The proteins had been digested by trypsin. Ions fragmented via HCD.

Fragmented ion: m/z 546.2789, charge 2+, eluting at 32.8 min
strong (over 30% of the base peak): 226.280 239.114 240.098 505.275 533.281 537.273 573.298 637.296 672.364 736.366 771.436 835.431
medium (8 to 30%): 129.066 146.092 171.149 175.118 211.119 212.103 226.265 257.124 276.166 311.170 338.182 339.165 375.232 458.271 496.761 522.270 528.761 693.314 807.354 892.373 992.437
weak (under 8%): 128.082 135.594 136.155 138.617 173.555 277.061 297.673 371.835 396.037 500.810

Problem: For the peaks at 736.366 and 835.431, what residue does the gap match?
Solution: The interval measures 99.065 and matches valine (V), residue mass 99.068.

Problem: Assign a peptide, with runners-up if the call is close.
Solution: QQVVDM[Oxidation]VTR
Confidence: 99%

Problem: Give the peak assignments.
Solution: 175.118 -> y1 | 276.166 -> y2 | 375.232 -> y3 | 522.270 -> y4 | 637.296 -> y5 | 736.366 -> y6 | 835.431 -> y7 | 257.124 -> b2 | 458.271 -> y4-64 | 573.298 -> y5-64 | 672.364 -> y6-64 | 771.436 -> y7-64 | 239.114 -> b2-18 | 240.098 -> b2-17 | 338.182 -> b3-18 | 339.165 -> b3-17 | 537.273 -> precursor-18(2+)

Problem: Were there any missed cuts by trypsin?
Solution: No.

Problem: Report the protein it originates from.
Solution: Chlorophyll a-b binding protein, chloroplastic (CHLRE_10g454734v5, A0A2K3DBG0, Chlamydomonas reinhardtii), residues 178 to 186.

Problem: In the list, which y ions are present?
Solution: y1, y2, y3, y4, y5, y6 and y7.